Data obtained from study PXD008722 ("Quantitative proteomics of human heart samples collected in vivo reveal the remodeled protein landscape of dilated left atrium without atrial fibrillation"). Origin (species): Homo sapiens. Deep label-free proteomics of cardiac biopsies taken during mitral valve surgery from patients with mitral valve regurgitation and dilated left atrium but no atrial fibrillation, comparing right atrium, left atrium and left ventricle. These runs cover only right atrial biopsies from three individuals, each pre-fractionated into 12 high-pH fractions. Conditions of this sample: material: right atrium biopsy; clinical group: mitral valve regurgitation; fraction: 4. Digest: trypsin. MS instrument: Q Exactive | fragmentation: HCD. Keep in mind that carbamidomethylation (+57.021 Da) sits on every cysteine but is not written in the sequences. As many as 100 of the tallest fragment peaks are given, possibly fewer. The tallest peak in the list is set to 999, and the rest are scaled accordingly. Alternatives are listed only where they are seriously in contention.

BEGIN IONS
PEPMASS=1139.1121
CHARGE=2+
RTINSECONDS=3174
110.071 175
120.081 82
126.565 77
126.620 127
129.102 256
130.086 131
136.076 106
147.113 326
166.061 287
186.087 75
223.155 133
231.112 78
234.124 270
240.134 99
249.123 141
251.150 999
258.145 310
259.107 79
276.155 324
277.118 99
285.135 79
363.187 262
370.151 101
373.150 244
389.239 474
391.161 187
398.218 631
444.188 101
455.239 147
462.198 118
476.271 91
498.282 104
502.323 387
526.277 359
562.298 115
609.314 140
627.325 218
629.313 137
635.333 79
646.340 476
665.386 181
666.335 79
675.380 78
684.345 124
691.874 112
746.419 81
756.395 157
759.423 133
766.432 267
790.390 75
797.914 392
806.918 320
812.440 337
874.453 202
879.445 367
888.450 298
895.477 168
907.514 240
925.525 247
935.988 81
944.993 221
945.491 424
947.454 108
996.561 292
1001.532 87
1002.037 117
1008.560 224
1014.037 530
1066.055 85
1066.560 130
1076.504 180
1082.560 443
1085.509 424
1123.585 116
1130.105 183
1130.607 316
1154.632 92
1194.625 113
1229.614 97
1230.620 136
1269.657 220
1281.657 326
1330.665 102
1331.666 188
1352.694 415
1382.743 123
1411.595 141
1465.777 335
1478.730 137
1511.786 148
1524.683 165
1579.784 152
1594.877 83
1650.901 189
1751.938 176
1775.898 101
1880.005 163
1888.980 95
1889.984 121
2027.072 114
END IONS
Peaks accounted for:
- 110.071: immonium H
- 120.081: immonium F
- 129.102: y1-H2O
- 130.086: y1-NH3
- 136.076: immonium Y
- 147.113: y1
- 223.155: a2
- 251.150: b2
- 258.145: y2-H2O
- 276.155: y2
- 285.135: HF internal
- 389.239: y3
- 398.218: b3
- 455.239: b4
- 498.282: a5
- 502.323: y4
- 526.277: b5
- 609.314: b6-H2O
- 627.325: b6
- 635.333: b13++
- 665.386: y5
- 666.335: b7-H2O
- 684.345: b7
- 691.874: b14++
- 756.395: b15++
- 766.432: y6
- 797.914: b16-H2O++
- 806.918: b16++
- 812.440: b8
- 879.445: b17-H2O++
- 888.450: b17++
- 895.477: y7
- 907.514: b9-H2O
- 925.525: b9
- 935.988: b18-H2O++
- 944.993: b18++
- 945.491: b18++ 13C
- 996.561: b10
- 1001.532: b19++
- 1002.037: b19++ 13C
- 1008.560: y8
- 1014.037: y19++
- 1066.055: b20++
- 1066.560: b11-NH3
- 1082.560: y20++
- 1123.585: y9
- 1130.105: p-H2O++
- 1130.607: p-H2O++ 13C
- 1154.632: b12
- 1194.625: y10
- 1269.657: b13
- 1281.657: y11
- 1352.694: y12
- 1382.743: b14
- 1465.777: y13
- 1511.786: b15
- 1650.901: y15
- 1751.938: y16
- 1775.898: b17
- 1880.005: y18
- 1888.980: b18
- 1889.984: b18 13C
- 2027.072: y19
Possible peptides:
* IHFGATGKLASADIETYLLEK, almost certain, 99%
Mods: none; Chemical formula: C104H165N25O32; Calculated mass: 2276.2052 Da; Intensity explained: 72%; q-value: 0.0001; Precursor neutral mass: 2276.210 Da; Stretches of unproven order: none